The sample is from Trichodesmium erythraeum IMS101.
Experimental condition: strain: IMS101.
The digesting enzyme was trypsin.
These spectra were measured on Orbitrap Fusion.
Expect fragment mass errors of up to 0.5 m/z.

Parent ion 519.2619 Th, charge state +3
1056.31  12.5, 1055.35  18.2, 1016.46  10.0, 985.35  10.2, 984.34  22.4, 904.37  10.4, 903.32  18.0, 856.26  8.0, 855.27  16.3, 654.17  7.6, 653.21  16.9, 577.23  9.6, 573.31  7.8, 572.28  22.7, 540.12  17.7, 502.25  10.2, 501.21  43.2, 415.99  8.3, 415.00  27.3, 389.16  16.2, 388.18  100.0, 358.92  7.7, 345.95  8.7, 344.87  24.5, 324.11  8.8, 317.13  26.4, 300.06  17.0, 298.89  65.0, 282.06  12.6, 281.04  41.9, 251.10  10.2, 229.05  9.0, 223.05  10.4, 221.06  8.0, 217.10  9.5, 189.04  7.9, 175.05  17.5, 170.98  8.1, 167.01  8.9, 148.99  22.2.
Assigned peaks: 175.05: y1 +R | 317.13: y3 +AA | 388.18: y4 +A | 501.21: y5 +I | 251.10: y5(2+) | 572.28: y6 +A | 903.32: y9 +SDE | 1016.46: y10 +L | 577.23: y11(2+) +H | 217.10: b2 +TD | 540.12: b5 +SVH | 653.21: b6 +L | 855.27: b8 +SD | 984.34: b9 +E | 1055.35: b10 +A | 229.05: y2-NH3 | 189.04: a2 | 389.16: y4 iso1 | 502.25: y5 iso1 | 573.31: y6 iso1 | 654.17: b6 iso1 | 856.26: b8 iso1 | 904.37: y9 iso1 | 985.35: b9 iso1 | 1056.31: b10 iso1
Peptide: TDSVHLSDEAIAAAR
Confidence in the match: 99%
Formula: C64H106N20O25
Monoisotopic mass: 1554.7638 Da
Precursor error: +0.0 ppm
Matched intensity: 62%
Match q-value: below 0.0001
Organism: Trichodesmium erythraeum
Precursor neutral mass: 1554.764 Da
Order taken from the database: T1-D2, S3-V4, S7-D8